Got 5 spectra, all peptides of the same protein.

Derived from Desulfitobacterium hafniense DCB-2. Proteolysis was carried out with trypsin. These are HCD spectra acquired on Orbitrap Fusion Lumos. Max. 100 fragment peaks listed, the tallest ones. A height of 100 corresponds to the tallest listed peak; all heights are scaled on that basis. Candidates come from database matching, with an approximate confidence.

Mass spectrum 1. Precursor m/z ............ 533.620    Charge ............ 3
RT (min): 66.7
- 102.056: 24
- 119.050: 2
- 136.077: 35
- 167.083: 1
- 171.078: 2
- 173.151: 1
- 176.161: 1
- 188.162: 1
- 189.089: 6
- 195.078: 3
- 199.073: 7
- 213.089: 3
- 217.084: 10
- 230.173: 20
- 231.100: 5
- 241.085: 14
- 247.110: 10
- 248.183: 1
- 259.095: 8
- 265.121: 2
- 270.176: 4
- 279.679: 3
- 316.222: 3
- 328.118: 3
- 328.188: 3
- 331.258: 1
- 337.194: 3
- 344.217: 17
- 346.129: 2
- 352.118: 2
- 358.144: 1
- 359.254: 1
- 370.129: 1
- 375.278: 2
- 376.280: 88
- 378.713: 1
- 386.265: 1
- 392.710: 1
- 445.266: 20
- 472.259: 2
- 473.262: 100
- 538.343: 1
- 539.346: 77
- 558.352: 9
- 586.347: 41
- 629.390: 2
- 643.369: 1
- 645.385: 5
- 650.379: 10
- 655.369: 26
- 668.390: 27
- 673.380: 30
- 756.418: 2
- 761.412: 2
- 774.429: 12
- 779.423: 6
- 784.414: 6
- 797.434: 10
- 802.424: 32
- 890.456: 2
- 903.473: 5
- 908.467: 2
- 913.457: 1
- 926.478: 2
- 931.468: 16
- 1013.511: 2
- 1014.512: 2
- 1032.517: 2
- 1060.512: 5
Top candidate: [TMT6plex]-NEISEEEYK[TMT6plex]
Posterior probability: 0.99
Lower-ranked matches: none
Matched peaks:
* 102.056 = Imm-E
* 136.077 = Imm-Y
* 189.089 = internal SE-CO
* 199.073 = internal SE-H2O
* 217.084 = internal SE
* 230.173 = intact tag
* 231.100 = internal EE-CO
* 241.085 = internal EE-H2O
* 259.095 = internal EE
* 270.176 = y2 2+
* 316.222 = a1
* 328.118 = internal SEE-H2O
* 344.217 = b1
* 346.129 = internal SEE
* 359.254 = y1-NH3
* 376.280 = y1
* 445.266 = a2
* 473.262 = b2
* 539.346 = y2
* 558.352 = a3
* 586.347 = b3
* 645.385 = a4
* 650.379 = y3-H2O
* 655.369 = b4-H2O
* 668.390 = y3
* 673.380 = b4
* 774.429 = a5
* 779.423 = y4-H2O
* 784.414 = b5-H2O
* 797.434 = y4
* 802.424 = b5
* 903.473 = a6
* 908.467 = y5-H2O
* 913.457 = b6-H2O
* 926.478 = y5
* 931.468 = b6
* 1013.511 = y6
* 1014.512 = y6 isotope
* 1032.517 = a7
* 1060.512 = b7

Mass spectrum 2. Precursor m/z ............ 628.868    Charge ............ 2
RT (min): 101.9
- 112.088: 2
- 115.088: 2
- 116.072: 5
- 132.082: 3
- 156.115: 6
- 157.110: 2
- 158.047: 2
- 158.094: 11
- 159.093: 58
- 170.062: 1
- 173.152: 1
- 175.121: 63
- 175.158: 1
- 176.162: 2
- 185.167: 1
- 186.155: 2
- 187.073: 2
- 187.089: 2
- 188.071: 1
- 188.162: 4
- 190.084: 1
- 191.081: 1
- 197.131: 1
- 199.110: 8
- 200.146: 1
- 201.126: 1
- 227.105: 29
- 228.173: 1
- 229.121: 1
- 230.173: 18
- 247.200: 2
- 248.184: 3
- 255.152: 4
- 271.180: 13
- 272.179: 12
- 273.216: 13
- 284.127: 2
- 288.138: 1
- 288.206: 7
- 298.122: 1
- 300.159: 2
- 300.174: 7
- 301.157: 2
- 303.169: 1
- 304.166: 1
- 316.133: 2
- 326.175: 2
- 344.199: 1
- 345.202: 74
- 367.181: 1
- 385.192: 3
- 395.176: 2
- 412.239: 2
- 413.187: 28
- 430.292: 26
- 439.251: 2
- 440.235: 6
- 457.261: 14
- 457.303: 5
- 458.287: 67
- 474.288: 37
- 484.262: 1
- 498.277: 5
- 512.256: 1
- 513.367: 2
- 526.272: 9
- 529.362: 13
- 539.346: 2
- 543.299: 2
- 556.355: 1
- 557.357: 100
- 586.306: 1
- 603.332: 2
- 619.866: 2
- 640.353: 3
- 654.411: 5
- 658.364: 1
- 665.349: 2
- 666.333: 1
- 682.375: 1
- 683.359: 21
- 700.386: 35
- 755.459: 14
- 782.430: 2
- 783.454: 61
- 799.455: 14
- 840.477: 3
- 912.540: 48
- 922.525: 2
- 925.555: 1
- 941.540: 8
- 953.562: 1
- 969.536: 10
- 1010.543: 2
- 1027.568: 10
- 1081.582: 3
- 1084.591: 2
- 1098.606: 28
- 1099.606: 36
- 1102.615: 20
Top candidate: [TMT6plex]-DIVPEWLR
Posterior probability: 0.99
Lower-ranked matches: none
Matched peaks:
* 112.088 = Imm-R-NH3
* 157.110 = y1-H2O
* 158.094 = y1-NH3
* 159.093 = Imm-W
* 175.121 = y1
* 197.131 = internal VP
* 199.110 = internal PE-CO
* 227.105 = internal PE
* 230.173 = intact tag
* 271.180 = y2-NH3
* 272.179 = internal WL-CO
* 288.138 = internal EW-CO
* 288.206 = y2
* 298.122 = internal EW-H2O
* 300.174 = internal WL
* 316.133 = internal EW
* 326.175 = internal VPE
* 345.202 = b1
* 395.176 = internal PEW-H2O
* 413.187 = internal PEW
* 430.292 = a2
* 457.261 = y3-NH3
* 458.287 = b2
* 474.288 = y3
* 512.256 = internal VPEW
* 526.272 = internal PEWL
* 529.362 = a3
* 539.346 = b3-H2O
* 557.357 = b3
* 586.306 = y4-NH3
* 603.332 = y4
* 619.866 = precursor-H2O 2+
* 654.411 = b4
* 682.375 = y5-H2O
* 683.359 = y5-NH3
* 700.386 = y5
* 755.459 = a5
* 782.430 = y6-NH3
* 783.454 = b5
* 799.455 = y6
* 912.540 = y7
* 941.540 = a6
* 969.536 = b6

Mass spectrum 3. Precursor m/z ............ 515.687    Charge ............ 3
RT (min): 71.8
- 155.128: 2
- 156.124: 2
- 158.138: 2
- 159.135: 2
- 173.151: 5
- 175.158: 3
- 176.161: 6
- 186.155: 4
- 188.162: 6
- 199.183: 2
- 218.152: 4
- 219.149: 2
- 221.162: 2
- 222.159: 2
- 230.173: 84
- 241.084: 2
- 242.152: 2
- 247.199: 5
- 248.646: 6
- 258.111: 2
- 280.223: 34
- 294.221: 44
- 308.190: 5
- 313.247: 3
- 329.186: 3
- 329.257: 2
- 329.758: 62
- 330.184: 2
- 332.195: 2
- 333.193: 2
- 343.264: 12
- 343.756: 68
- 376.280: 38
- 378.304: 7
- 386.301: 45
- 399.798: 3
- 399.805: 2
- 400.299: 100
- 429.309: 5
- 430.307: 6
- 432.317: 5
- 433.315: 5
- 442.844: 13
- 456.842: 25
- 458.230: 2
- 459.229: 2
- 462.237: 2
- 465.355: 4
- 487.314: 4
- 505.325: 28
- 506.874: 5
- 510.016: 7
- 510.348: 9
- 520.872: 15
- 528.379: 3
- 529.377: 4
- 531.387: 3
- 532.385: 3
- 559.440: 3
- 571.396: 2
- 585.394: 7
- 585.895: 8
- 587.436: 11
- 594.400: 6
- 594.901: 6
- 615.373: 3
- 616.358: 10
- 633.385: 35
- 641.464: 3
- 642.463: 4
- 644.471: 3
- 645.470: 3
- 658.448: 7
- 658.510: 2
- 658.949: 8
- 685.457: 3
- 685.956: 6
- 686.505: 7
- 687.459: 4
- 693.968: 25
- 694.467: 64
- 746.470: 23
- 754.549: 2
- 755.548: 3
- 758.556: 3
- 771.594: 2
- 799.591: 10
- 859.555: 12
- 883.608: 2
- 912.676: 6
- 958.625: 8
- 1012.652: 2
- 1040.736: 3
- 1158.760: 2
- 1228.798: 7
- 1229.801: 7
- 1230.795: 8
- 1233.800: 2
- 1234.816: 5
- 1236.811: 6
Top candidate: [TMT6plex]-K[TMT6plex]VLIQEK[TMT6plex]
Posterior probability: 0.99
Lower-ranked matches: none
Matched peaks:
* 230.173 = intact tag
* 242.152 = internal IQ
* 258.111 = internal QE
* 294.221 = b1 2+
* 308.190 = y3-H2O 2+
* 343.756 = b2 2+
* 376.280 = y1
* 400.299 = b3 2+
* 456.842 = b4 2+
* 487.314 = y2-H2O
* 505.325 = y2
* 510.016 = precursor-NH3 3+
* 510.348 = precursor-NH3 3+ isotope
* 520.872 = b5 2+
* 559.440 = a1
* 585.394 = b6 2+
* 585.895 = b6 2+ isotope
* 587.436 = b1
* 615.373 = y3-H2O
* 616.358 = y3-NH3
* 633.385 = y3
* 658.510 = a2
* 686.505 = b2
* 746.470 = y4
* 771.594 = a3
* 799.591 = b3
* 859.555 = y5
* 912.676 = b4
* 958.625 = y6
* 1040.736 = b5

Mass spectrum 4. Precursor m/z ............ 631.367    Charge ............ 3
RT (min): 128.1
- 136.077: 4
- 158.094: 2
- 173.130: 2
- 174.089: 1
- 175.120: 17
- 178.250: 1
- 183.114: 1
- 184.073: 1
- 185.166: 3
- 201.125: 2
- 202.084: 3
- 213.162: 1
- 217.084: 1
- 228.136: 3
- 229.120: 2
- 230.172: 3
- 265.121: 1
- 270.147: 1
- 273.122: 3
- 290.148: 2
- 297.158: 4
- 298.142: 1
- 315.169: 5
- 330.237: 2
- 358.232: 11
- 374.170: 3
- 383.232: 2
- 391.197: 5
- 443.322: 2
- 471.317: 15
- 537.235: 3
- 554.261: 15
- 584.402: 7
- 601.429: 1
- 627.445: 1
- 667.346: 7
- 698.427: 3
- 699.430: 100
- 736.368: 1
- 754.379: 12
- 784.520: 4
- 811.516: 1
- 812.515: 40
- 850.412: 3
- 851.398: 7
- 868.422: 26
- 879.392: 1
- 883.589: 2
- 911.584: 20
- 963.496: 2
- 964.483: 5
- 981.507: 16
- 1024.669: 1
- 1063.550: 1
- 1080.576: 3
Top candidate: [TMT6plex]-QLLDIVINSLYTDR
Posterior probability: 0.99
Lower-ranked matches: none
Matched peaks:
* 136.077 = Imm-Y
* 158.094 = y1-NH3
* 173.130 = internal SL-CO
* 174.089 = internal NS-CO
* 175.120 = y1
* 183.114 = internal SL-H2O
* 184.073 = internal NS-H2O
* 185.166 = internal IV-CO
* 201.125 = internal SL
* 202.084 = internal NS
* 213.162 = internal IV
* 217.084 = internal TD
* 228.136 = internal IN
* 229.120 = internal LD
* 230.172 = intact tag
* 265.121 = internal YT
* 273.122 = y2-NH3
* 290.148 = y2
* 297.158 = internal INS-H2O
* 315.169 = internal INS
* 330.237 = a1
* 358.232 = b1
* 374.170 = y3-NH3
* 391.197 = y3
* 443.322 = a2
* 471.317 = b2
* 537.235 = y4-NH3
* 554.261 = y4
* 584.402 = b3
* 667.346 = y5
* 699.430 = b4
* 736.368 = y6-H2O
* 754.379 = y6
* 784.520 = a5
* 812.515 = b5
* 850.412 = y7-H2O
* 851.398 = y7-NH3
* 868.422 = y7
* 883.589 = a6
* 911.584 = b6
* 963.496 = y8-H2O
* 964.483 = y8-NH3
* 981.507 = y8
* 1024.669 = b7
* 1063.550 = y9-NH3
* 1080.576 = y9

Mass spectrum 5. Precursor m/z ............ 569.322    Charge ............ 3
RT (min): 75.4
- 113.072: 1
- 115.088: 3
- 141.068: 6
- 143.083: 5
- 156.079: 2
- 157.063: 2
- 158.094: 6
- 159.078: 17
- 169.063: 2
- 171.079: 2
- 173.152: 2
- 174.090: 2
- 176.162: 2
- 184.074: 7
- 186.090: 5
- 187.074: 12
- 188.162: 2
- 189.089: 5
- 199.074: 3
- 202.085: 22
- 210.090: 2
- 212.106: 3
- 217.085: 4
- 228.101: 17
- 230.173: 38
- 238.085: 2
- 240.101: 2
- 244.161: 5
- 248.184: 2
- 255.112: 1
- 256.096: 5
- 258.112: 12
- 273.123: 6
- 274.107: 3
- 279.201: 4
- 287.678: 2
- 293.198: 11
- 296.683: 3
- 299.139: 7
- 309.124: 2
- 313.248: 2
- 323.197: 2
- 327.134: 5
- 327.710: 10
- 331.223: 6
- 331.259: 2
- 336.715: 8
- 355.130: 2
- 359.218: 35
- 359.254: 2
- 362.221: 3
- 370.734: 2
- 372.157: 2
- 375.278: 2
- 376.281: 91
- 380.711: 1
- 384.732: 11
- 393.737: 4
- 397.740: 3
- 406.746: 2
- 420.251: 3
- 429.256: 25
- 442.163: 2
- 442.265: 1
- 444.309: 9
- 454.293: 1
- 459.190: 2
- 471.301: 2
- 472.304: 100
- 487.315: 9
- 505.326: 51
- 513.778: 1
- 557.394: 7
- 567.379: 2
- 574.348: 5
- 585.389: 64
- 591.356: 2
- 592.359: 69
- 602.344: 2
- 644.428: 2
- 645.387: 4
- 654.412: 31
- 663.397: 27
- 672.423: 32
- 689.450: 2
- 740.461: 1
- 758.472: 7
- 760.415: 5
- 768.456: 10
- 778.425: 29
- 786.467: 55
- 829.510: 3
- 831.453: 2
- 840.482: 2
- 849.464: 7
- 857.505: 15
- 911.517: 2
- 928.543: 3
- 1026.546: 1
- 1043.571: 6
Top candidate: [TMT6plex]-ELISNAADASEK[TMT6plex]
Posterior probability: 0.99
Lower-ranked matches: none
Matched peaks:
* 115.088 = internal AA-CO
* 141.068 = internal AS-H2O
* 143.083 = internal AA
* 158.094 = internal NA-CO
* 159.078 = internal AS
* 174.090 = internal SN-CO
* 184.074 = internal SN-H2O
* 186.090 = internal NA
* 187.074 = internal AD
* 189.089 = internal SE-CO
* 199.074 = internal SE-H2O
* 202.085 = internal SN
* 217.085 = internal SE
* 230.173 = intact tag
* 244.161 = y2-H2O 2+
* 255.112 = internal SNA-H2O
* 256.096 = internal DAS-H2O
* 258.112 = internal AAD
* 273.123 = internal SNA
* 274.107 = internal DAS
* 287.678 = y3-H2O 2+
* 296.683 = y3 2+
* 323.197 = y4-H2O 2+
* 331.223 = a1
* 359.218 = b1
* 359.254 = y1-NH3
* 372.157 = internal NAAD
* 376.281 = y1
* 380.711 = y5-H2O 2+
* 444.309 = a2
* 454.293 = b2-H2O
* 472.304 = b2
* 487.315 = y2-H2O
* 505.326 = y2
* 557.394 = a3
* 567.379 = b3-H2O
* 574.348 = y3-H2O
* 585.389 = b3
* 592.359 = y3
* 644.428 = a4
* 645.387 = y4-H2O
* 654.412 = b4-H2O
* 663.397 = y4
* 672.423 = b4
* 758.472 = a5
* 760.415 = y5-H2O
* 768.456 = b5-H2O
* 778.425 = y5
* 786.467 = b5
* 829.510 = a6
* 831.453 = y6-H2O
* 840.482 = b6-NH3
* 849.464 = y6
* 857.505 = b6
* 911.517 = b7-NH3
* 928.543 = b7
* 1026.546 = b8-NH3
* 1043.571 = b8

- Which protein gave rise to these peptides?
  Chaperone protein HtpG (htpG, Q24VT7).

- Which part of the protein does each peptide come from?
  QLLDIVINSLYTDR (15-28), ELISNAADASEK (34-45), NEISEEEYK (227-235), KVLIQEK (291-297), DIVPEWLR (300-307).

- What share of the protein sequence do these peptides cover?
  50 of the 614 residues, or 8%.